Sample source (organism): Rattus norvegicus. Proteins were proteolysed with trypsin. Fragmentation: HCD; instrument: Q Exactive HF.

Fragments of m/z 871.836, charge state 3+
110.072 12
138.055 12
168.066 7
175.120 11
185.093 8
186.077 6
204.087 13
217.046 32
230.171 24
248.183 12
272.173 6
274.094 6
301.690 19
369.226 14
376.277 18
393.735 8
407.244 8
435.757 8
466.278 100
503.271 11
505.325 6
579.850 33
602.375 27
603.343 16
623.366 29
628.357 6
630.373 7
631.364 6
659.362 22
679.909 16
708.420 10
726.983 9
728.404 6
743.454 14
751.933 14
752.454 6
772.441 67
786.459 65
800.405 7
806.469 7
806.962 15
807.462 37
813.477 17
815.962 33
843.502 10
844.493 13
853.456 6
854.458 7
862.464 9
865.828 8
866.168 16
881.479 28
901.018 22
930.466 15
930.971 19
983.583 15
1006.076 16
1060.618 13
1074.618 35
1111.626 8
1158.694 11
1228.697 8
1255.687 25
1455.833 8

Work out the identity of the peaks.
mz,ion
175.120,y1 +R
272.173,y2 +P
369.226,y3 +P
466.278,y4 +P
603.343,y5 +H
813.477,y7 +PI
407.244,y7(2+)
435.757,y8(2+) +G
983.583,y9 +L
1255.687,y12 +GSQ
628.357,y12(2+)
728.404,y14(2+) +SI
1158.694,b7
579.850,b7(2+)
623.366,b8(2+) +S
679.909,b9(2+) +I
708.420,b10(2+) +G
751.933,b11(2+) +S
815.962,b12(2+) +Q
901.018,b14(2+) +LG
1006.076,b16(2+) +PI
1074.618,b17(2+) +H
1228.697,b8-NH3
806.962,b12-H2O(2+)
865.828,prec-H2O(3+)
866.168,prec-NH3(3+)
110.072,H immonium
230.171,tag ion

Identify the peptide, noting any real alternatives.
{"(tmt)-K(tmt)LASQGDSIGSQLGPIHPPPR": "99%"}

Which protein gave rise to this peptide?
Far upstream element-binding protein 2 (Khsrp, Q99PF5), residues 123 to 143.